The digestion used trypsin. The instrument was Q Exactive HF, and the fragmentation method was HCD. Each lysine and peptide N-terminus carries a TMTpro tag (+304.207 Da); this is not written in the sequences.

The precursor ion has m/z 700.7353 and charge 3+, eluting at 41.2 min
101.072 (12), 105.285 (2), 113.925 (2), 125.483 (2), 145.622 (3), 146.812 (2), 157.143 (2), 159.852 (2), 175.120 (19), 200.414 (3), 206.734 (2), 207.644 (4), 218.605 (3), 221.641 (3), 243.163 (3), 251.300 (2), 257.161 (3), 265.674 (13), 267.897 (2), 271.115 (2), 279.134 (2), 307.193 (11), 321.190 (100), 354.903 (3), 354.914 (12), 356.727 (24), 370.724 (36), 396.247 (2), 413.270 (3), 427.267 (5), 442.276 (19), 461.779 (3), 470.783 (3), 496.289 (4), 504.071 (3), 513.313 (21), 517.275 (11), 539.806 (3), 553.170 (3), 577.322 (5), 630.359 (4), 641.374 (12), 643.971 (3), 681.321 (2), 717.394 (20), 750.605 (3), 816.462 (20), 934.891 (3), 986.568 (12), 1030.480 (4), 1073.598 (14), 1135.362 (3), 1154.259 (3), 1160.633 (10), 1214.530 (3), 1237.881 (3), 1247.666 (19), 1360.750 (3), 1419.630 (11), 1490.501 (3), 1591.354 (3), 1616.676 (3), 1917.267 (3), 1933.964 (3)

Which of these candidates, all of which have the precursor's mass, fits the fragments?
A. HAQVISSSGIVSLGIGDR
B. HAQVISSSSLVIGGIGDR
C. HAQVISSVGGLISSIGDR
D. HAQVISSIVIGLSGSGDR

Candidate A: HAQVISSSGIVSLGIGDR. b and y ions matched in the spectrum: 19 for A, 16 for B, 14 for C and 14 for D.

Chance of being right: 99%
Ion assignments:
Imm-Q 101.072
y1 175.120
b1++ 221.641
b2++ 257.161
b3++ 321.190
b4++ 370.724
b5++ 427.267
b1 442.276
b6-H2O++ 461.779
b6++ 470.783
b2 513.313
y5 517.275
b9-H2O++ 577.322
y6 630.359
b3 641.374
y7 717.394
y8 816.462
y10 986.568
y11 1073.598
y12 1160.633
y13 1247.666
y14 1360.750